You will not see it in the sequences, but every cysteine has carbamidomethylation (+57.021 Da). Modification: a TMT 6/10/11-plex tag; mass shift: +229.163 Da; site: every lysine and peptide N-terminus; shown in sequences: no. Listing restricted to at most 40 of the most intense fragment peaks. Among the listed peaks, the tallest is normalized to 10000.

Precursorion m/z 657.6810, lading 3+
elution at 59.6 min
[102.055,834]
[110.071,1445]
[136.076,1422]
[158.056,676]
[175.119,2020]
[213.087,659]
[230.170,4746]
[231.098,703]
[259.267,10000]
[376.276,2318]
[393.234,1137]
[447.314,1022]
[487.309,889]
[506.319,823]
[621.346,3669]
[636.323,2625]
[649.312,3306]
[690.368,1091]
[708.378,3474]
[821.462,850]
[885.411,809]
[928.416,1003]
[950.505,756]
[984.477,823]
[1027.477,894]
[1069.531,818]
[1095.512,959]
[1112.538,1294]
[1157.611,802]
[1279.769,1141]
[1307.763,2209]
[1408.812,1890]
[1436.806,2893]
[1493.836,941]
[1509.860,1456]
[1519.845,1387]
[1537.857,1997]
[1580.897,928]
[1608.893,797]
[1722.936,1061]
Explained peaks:
393.234: b1
506.319: b2
621.346: b3
708.378: b4
821.462: b5
950.505: b6
1307.763: b7
1436.806: b8
1537.857: b9
1608.893: b10
1722.936: b11
102.055: y1-H2O
231.098: y2-H2O
690.368: b4-H2O
1519.845: b9-H2O
1279.769: a7
1408.812: a8
1509.860: a9
1580.897: a10
136.076: Imm-Y
230.170: tag ion
Match: YLDSIEKETANET
Match confidence: 99%
Runners-up: none in contention
Chemical formula: C80[13C]8H141N17[15N]2O31; Protein: Sporulenol synthase (sqhC, Q796C3); Location: 620-632; Taxon: Bacillus subtilis; Neutral mass: 1970.021 Da; Residues whose order the peaks leave open: E12-T13

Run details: Sampled organism(s): Bacillus subtilis PY79. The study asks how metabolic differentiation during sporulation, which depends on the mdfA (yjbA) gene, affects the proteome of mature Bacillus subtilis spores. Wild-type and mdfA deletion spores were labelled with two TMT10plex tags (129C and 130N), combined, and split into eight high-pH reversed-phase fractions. Enzymatic digestion was performed using trypsin. Acquisition instrument: Orbitrap Fusion.